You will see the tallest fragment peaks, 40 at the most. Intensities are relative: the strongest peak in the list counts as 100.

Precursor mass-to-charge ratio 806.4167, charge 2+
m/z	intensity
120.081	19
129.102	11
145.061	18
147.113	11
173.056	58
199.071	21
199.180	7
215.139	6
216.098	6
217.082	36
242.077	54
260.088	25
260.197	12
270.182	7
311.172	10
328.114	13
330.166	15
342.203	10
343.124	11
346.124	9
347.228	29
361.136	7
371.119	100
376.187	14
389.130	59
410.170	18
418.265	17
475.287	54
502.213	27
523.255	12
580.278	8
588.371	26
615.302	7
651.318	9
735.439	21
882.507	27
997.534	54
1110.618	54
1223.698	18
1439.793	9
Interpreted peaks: 120.081 [imm(F)] | 129.102 [y1-18] | 145.061 [a1] | 147.113 [y1] | 173.056 [b1] | 199.071 [int SE-18] | 216.098 [int GAS] | 217.082 [int SE] | 242.077 [b2-18] | 260.088 [b2] | 260.197 [y2] | 330.166 [int SEI] | 342.203 [int IID] | 347.228 [y3] | 361.136 [a3] | 371.119 [b3-18] | 376.187 [int IDF] | 389.130 [b3] | 410.170 [int DFF] | 418.265 [y4] | 475.287 [y5] | 502.213 [b4] | 523.255 [int IDFF] | 588.371 [y6] | 615.302 [b5] | 735.439 [y7] | 882.507 [y8] | 997.534 [y9] | 1110.618 [y10] | 1223.698 [y11]
Top candidate: (carb)-ESEIIDFFLGASLK (confidence 0.99)
Share of listed intensity explained: 91%
From protein: Small ribosomal subunit protein uS5 (RPS2, P15880)
Protein's organism: Homo sapiens
Precursor neutral mass: 1610.819 Da
Stretches of unproven order: none

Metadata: The sample was taken from Homo sapiens. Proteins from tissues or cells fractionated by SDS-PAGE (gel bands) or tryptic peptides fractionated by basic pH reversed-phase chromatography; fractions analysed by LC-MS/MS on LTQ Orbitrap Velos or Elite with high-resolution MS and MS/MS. Recorded for this sample: clinical group: histologically normal; time: adult; material: monocytes; extract: basic reversed-phase peptide fractionation; method: basic reversed-phase fractionation, LTQ Orbitrap Elite; fraction: 05. Protease used: trypsin. These are HCD spectra.